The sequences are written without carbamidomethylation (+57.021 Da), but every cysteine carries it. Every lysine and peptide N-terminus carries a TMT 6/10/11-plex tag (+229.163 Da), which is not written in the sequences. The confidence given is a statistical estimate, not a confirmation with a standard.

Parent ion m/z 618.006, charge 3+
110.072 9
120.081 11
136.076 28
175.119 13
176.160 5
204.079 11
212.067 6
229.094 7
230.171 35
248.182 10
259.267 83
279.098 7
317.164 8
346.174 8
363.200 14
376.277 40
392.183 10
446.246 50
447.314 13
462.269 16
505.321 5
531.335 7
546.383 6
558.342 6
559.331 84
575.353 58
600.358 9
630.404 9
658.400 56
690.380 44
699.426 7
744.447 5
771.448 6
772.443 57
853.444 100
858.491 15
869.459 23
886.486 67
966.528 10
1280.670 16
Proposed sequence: TN[Deamidated]LVNNIYN[Deamidated]LVSTR
Estimated confidence: 0.98
Other contenders: none
Mods: deamidation on N2 and deamidation on N9
Chemical formula: C78[13C]4H135N20[15N]O27
Calculated mass: 1850.9941 Da
Backbone bonds with an ion: 11 of 13
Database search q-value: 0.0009
Taxon: Bacillus subtilis
Identified fragments: 136.08 (immonium Y), 175.12 (y1+), 229.09 (internal-NN), 230.17 (tag ion), 279.10 (internal-YN[Deamidated]), 346.17 (y3-NH3+), 363.20 (y3+), 392.18 (internal-IYN[Deamidated]), 446.25 (b2+), 462.27 (y4+), 531.34 (a3+), 559.33 (b3+), 575.35 (y5+), 630.40 (a4+), 658.40 (b4+), 690.38 (y6+), 744.45 (a5+), 772.44 (b5+), 853.44 (y7+), 858.49 (a6+), 869.46 (b6-NH3+), 886.49 (b6+), 966.53 (y8+)

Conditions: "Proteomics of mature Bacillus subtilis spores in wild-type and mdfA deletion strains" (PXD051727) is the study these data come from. Taxonomy: Bacillus subtilis PY79. Conditions of this sample: strain: PY79; material: mature spores; extract: high pH reversed-phase peptide fraction; fraction: 5. The digesting enzyme was trypsin. Tandem mass spectra were obtained on Orbitrap Fusion.